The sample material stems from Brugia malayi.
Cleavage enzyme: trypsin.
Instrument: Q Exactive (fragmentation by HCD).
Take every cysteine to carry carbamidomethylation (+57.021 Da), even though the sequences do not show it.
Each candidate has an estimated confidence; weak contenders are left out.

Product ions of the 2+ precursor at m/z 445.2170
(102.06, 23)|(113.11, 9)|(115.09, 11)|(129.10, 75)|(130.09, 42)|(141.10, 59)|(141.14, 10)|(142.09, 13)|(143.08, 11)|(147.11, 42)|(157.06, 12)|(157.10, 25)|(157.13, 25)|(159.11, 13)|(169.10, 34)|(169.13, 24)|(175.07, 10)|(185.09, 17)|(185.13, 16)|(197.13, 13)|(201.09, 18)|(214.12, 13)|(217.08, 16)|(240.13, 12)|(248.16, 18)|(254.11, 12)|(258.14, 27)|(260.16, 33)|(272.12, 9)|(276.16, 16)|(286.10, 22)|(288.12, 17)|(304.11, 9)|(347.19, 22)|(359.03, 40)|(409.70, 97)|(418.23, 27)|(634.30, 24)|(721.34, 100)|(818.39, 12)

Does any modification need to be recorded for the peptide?
No reportable modification.

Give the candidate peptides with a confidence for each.
APSSEAAEK (99%)

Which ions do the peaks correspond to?
147.11 [y1], 276.16 [y2], 347.19 [y3], 418.23 [y4], 634.30 [y6], 721.34 [y7], 818.39 [y8], 409.70 [y8²⁺], 169.10 [b2], 129.10 [y1-H2O], 130.09 [y1-NH3], 258.14 [y2-H2O], 141.10 [a2], 115.09 [AA-CO internal], 143.08 [AA internal], 157.06 [SS-H2O internal], 157.10 [PS-CO internal], 175.07 [SS internal], 185.09 [PS internal], 201.09 [EA internal], 217.08 [SE internal], 254.11 [PSS-H2O internal], 272.12 [PSS internal], 286.10 [SSE-H2O internal], 288.12 [SEA internal], 304.11 [SSE internal], 102.06 [imm. E]

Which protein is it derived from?
Bm4654, isoform b (Bm8362, A0A4E9F9L7), residues 10 to 18 (not unique: other genes encoding it, 1).

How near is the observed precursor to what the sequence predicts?
The m/z should be 445.2167 in theory, so the error is +0.6 ppm.

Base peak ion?
At m/z 721.34 the ion is y7, which denotes the last 7 residues (SSEAAEK), charge 1+.